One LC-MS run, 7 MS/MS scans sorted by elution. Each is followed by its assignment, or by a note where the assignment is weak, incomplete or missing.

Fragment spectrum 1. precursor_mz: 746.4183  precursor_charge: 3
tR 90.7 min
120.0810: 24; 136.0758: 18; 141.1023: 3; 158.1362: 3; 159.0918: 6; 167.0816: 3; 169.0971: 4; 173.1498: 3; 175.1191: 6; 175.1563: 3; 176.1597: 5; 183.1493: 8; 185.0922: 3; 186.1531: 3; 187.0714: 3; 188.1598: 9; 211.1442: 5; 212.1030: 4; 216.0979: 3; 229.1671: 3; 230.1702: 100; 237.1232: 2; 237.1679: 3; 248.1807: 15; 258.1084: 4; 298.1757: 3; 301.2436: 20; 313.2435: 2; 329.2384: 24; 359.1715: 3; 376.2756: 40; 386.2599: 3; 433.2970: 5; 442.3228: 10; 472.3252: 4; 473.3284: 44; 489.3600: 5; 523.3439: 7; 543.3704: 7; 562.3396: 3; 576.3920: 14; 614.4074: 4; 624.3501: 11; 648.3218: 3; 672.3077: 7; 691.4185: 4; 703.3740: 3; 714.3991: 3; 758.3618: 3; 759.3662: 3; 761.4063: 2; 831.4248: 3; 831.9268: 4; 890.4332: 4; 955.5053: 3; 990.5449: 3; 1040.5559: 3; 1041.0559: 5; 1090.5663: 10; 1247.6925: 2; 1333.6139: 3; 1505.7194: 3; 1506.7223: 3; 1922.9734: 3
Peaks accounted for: no assignments
What it could be: unknown
Neutral mass: 2236.233 Da

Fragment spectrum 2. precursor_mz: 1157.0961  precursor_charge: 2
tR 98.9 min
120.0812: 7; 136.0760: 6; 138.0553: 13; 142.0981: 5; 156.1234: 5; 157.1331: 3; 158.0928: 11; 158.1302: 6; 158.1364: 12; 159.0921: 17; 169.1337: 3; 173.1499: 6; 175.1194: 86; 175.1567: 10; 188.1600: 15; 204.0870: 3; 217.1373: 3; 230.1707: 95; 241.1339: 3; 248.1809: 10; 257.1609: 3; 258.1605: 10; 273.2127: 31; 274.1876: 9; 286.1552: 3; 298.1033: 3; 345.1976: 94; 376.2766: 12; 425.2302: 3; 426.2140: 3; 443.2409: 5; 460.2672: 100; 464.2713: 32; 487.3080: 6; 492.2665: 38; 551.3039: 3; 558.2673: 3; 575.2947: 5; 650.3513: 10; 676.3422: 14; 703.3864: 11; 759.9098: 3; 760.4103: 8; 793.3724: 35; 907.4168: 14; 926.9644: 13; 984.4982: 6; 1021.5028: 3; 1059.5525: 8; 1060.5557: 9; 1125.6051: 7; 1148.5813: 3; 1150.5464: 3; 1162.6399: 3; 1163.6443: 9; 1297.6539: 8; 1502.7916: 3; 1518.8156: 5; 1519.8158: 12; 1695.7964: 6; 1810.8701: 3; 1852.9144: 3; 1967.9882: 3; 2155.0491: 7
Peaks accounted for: 175.1194 -> y1, 274.1876 -> y2, 460.2672 -> y3, 575.2947 -> y4, 676.3422 -> y5, 1162.6399 -> y7, 1518.8156 -> y10, 759.9098 -> y10²⁺, 345.1976 -> b1, 492.2665 -> b2, 793.3724 -> b4, 907.4168 -> b5, 158.0928 -> y1-NH3, 257.1609 -> y2-NH3, 443.2409 -> y3-NH3, 558.2673 -> y4-NH3, 464.2713 -> a2, 650.3513 -> a3, 258.1605 -> int WV-CO, 286.1552 -> int WV, 487.3080 -> int EK[+229.1629], 703.3864 -> int K[+229.1629]ETD, 120.0812 -> imm(F), 159.0921 -> imm(W), 230.1707 -> cleaved tag, 760.4103 -> y10²⁺+i, 1163.6443 -> y7+i, 1519.8158 -> y10+i
What it could be:
- [+229.1629]-DFWDNLEK[+229.1629]ETDWVR via the M+2 peak | 95%
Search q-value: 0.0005
Source protein: Apolipoprotein A-I (Apoa1, Q00623)
Protein's organism: Mus musculus
Neutral mass: 2312.178 Da (M+2 peak)

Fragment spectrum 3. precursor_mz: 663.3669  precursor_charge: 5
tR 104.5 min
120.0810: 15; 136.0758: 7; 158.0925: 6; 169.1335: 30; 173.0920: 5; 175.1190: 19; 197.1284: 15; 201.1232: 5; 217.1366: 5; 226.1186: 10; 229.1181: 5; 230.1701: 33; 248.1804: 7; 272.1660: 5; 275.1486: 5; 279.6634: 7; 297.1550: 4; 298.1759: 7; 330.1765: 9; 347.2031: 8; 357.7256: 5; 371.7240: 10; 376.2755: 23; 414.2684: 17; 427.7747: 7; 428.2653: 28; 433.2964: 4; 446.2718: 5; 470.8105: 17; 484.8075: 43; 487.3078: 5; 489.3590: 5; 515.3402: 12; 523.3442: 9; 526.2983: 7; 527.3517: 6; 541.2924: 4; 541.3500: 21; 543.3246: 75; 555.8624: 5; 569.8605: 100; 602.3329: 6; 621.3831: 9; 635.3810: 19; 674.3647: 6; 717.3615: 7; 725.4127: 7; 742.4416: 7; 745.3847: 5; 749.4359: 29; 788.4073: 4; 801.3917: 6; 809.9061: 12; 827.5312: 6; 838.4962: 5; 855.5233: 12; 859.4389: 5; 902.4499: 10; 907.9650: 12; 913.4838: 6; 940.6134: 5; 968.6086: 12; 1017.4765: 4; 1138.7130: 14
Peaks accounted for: 175.1190 -> y1, 347.2031 -> y3, 446.2718 -> y4, 543.3246 -> y5, 272.1660 -> y5²⁺, 674.3647 -> y6, 788.4073 -> y7, 902.4499 -> y8, 1017.4765 -> y9, 745.3847 -> y11²⁺, 809.9061 -> y12²⁺, 859.4389 -> y13²⁺, 907.9650 -> y14²⁺, 279.6634 -> b3²⁺, 742.4416 -> b5, 371.7240 -> b5²⁺, 855.5233 -> b6, 428.2653 -> b6²⁺, 968.6086 -> b7, 484.8075 -> b7²⁺, 541.3500 -> b8²⁺, 1138.7130 -> b9, 569.8605 -> b9²⁺, 635.3810 -> b10²⁺, 749.4359 -> b12²⁺, 158.0925 -> y1-NH3, 330.1765 -> y3-NH3, 526.2983 -> y5-NH3, 801.3917 -> y12-NH3²⁺, 541.2924 -> b3-NH3, 725.4127 -> b5-NH3, 838.4962 -> b6-NH3, 827.5312 -> a6, 940.6134 -> a7, 169.1335 -> int PV-CO, 173.0920 -> int TA, 197.1284 -> int PV, 201.1232 -> int VT, 229.1181 -> int DL, 298.1759 -> int PVT, 487.3078 -> int EK[+229.1629], 602.3329 -> int EK[+229.1629]D, 717.3615 -> int EK[+229.1629]DD, 913.4838 -> int PVEK[+229.1629]DD, 230.1701 -> cleaved tag
What it could be:
- [+229.1629]-GRDLAILLGMLDPVEK[+229.1629]DDNNMPVTAR via the M+1 peak | 99%
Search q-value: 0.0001
Source protein: Peroxiredoxin-6 (Prdx6, O08709)
Protein's organism: Mus musculus
Neutral mass: 3311.798 Da (M+1 peak)

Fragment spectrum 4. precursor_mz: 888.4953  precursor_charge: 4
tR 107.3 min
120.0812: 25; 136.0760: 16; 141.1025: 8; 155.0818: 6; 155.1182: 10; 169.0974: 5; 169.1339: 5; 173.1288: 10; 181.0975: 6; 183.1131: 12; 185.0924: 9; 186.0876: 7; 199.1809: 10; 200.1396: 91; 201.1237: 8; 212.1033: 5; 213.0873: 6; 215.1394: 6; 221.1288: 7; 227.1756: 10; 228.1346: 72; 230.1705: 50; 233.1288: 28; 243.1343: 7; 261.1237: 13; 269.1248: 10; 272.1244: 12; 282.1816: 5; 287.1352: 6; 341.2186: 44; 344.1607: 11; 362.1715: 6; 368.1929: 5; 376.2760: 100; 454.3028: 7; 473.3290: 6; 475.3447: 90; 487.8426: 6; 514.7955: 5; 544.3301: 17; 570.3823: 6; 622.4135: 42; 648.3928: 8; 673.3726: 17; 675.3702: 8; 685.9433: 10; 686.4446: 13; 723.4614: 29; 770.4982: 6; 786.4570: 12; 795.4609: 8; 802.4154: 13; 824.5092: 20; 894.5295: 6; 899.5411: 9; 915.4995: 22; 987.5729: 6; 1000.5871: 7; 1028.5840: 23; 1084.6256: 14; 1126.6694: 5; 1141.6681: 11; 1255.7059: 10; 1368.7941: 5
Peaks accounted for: 376.2760 -> y1, 475.3447 -> y2, 622.4135 -> y3, 723.4614 -> y4, 824.5092 -> y5, 987.5729 -> y6, 1084.6256 -> y7, 228.1346 -> b2, 341.2186 -> b3, 454.3028 -> b4, 1126.6694 -> b8, 1255.7059 -> b9, 1368.7941 -> b10, 200.1396 -> a2, 173.1288 -> int TV-CO, 183.1131 -> int TV-H2O, 185.0924 -> int DP-CO, 186.0876 -> int GQ, 199.1809 -> int II-CO, 201.1237 -> int TV, 213.0873 -> int DP, 215.1394 -> int LE-CO, 227.1756 -> int II, 233.1288 -> int PY-CO, 243.1343 -> int LE, 261.1237 -> int PY, 269.1248 -> int GQT-H2O, 272.1244 -> int VGD, 287.1352 -> int GQT, 344.1607 -> int PYT-H2O, 362.1715 -> int PYT, 544.3301 -> int EGK[+229.1629], 673.3726 -> int EEGK[+229.1629], 120.0812 -> imm(F), 136.0760 -> imm(Y), 230.1705 -> cleaved tag
What it could be:
- NIILEEGK[+229.1629]EILVGDVGQTVDDPYTTFVK[+229.1629] | 90%
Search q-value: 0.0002
Source protein: Cofilin-1 (Cfl1, P18760)
Protein's organism: Mus musculus
Neutral mass: 3549.952 Da

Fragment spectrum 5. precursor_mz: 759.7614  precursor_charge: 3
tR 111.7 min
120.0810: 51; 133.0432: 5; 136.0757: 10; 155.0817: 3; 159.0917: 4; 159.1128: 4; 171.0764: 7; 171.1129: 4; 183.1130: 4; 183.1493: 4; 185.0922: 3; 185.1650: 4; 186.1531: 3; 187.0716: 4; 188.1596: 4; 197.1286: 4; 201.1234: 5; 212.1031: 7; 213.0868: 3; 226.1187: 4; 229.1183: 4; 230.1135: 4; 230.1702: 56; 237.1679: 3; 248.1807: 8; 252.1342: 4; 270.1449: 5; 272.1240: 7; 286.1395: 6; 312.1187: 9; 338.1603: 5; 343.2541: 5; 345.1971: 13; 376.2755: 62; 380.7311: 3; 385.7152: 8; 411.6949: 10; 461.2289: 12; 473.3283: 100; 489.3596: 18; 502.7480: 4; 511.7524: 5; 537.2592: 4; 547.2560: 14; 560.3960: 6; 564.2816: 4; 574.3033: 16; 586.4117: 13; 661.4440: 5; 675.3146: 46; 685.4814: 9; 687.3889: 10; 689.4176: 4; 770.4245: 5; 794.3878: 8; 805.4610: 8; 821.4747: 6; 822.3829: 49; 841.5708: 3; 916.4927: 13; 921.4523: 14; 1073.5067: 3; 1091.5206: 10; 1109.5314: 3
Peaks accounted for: 376.2755 -> y1, 473.3283 -> y2, 237.1679 -> y2²⁺, 586.4117 -> y3, 685.4814 -> y4, 841.5708 -> y6, 345.1971 -> b1, 547.2560 -> b3, 675.3146 -> b4, 822.3829 -> b5, 921.4523 -> b6, 1109.5314 -> b8, 1091.5206 -> b8-H2O, 794.3878 -> a5, 183.1130 -> int VT-H2O, 201.1234 -> int VT, 229.1183 -> int LD, 272.1240 -> int DGV, 286.1395 -> int LDG, 120.0810 -> imm(F), 230.1702 -> cleaved tag
What it could be:
- [+229.1629]-N[+0.9840]SDQFVTSVLDGVVLPK[+229.1629] | 99%
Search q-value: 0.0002
Source protein: Carboxylesterase 1F (Ces1f, Q91WU0)
Protein's organism: Mus musculus
Neutral mass: 2276.262 Da

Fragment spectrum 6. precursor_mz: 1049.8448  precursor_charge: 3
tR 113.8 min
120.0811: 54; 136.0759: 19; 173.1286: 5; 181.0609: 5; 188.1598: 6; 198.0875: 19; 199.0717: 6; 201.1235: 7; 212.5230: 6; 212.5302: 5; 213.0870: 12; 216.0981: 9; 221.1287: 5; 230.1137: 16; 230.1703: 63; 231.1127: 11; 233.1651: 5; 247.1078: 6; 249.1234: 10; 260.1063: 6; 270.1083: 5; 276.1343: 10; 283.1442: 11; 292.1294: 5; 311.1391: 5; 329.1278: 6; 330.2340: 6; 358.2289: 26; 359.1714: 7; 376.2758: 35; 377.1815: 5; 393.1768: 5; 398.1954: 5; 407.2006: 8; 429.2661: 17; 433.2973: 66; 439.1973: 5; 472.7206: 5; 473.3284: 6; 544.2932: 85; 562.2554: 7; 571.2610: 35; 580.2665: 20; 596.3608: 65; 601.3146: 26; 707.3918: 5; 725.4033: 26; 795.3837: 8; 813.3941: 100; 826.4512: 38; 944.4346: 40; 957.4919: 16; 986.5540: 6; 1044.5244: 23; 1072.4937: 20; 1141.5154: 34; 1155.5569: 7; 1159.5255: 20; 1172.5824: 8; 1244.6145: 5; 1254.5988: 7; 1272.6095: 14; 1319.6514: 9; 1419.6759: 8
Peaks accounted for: 376.2758 -> y1, 433.2973 -> y2, 596.3608 -> y3, 725.4033 -> y4, 826.4512 -> y5, 358.2289 -> b1, 429.2661 -> b2, 544.2932 -> b3, 601.3146 -> b4, 813.3941 -> b6, 944.4346 -> b7, 1072.4937 -> b8, 1159.5255 -> b9, 1272.6095 -> b10, 1419.6759 -> b11, 707.3918 -> y4-H2O, 795.3837 -> b6-H2O, 1141.5154 -> b9-H2O, 1254.5988 -> b10-H2O, 330.2340 -> a1, 1244.6145 -> a10, 173.1286 -> int SL-CO, 198.0875 -> int QS-H2O, 201.1235 -> int SL, 213.0870 -> int PD, 216.0981 -> int QS, 221.1287 -> int FT-CO, 230.1137 -> int TQ, 231.1127 -> int FT-H2O, 249.1234 -> int FT, 260.1063 -> int MQ, 270.1083 -> int DGP, 276.1343 -> int FQ, 283.1442 -> int YF-CO, 292.1294 -> int QY, 311.1391 -> int YF, 359.1714 -> int FTQ-H2O, 377.1815 -> int FTQ, 393.1768 -> int TQY, 439.1973 -> int QYF, 120.0811 -> imm(F), 136.0759 -> imm(Y), 230.1703 -> cleaved tag
What it could be:
- [+229.1629]-QADGPDMQSLFTQYFQSM[+15.9949]TEYGK[+229.1629] via the M+1 peak | 85%
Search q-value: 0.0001
Source protein: Apolipoprotein A-II (Apoa2, A7YL62)
Protein's organism: Mus musculus
Neutral mass: 3146.513 Da (M+1 peak)

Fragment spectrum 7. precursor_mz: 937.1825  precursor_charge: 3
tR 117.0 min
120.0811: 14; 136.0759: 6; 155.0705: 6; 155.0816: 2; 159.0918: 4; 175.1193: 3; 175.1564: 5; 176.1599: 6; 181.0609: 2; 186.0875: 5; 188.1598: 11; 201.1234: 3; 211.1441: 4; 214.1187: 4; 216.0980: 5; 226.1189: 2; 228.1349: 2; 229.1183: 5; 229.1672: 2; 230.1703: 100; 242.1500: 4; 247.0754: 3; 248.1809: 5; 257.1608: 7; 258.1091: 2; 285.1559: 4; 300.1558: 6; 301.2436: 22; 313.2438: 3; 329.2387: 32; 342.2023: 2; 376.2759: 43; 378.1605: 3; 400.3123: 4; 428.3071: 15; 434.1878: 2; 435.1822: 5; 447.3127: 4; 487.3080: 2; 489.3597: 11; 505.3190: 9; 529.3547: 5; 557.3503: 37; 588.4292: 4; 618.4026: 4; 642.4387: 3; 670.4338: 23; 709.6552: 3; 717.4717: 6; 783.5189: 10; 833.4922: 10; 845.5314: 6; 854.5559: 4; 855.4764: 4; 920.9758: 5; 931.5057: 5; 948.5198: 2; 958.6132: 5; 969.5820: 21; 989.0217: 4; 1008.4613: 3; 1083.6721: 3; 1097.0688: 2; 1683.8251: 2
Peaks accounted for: 376.2759 -> y1, 505.3190 -> y2, 618.4026 -> y3, 833.4922 -> y5, 948.5198 -> y6, 920.9758 -> y14²⁺, 329.2387 -> b1, 428.3071 -> b2, 557.3503 -> b3, 670.4338 -> b4, 783.5189 -> b5, 854.5559 -> b6, 969.5820 -> b7, 487.3080 -> y2-H2O, 301.2436 -> a1, 400.3123 -> a2, 529.3547 -> a3, 642.4387 -> a4, 931.5057 -> p-NH3³⁺, 201.1234 -> int SL, 216.0980 -> int SQ, 228.1349 -> int VQ, 229.1183 -> int VE, 242.1500 -> int QI, 300.1558 -> int LAD, 342.2023 -> int VEL, 230.1703 -> cleaved tag
What it could be:
- [+229.1629]-VVELLADIVQNSSLEDSQIEK[+229.1629] plus a sodium ion in place of a proton (+21.982 Da), site not determined | 90%
Source protein: Cytochrome b-c1 complex subunit 1, mitochondrial (Uqcrc1, Q9CZ13)
Protein's organism: Mus musculus
Neutral mass: 2808.526 Da

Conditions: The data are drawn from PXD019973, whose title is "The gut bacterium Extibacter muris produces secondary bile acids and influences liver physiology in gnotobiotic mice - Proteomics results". Species: Mus musculus. Sample conditions: material: liver. Proteins were subjected to digestion with trypsin. Acquired on Q Exactive HF.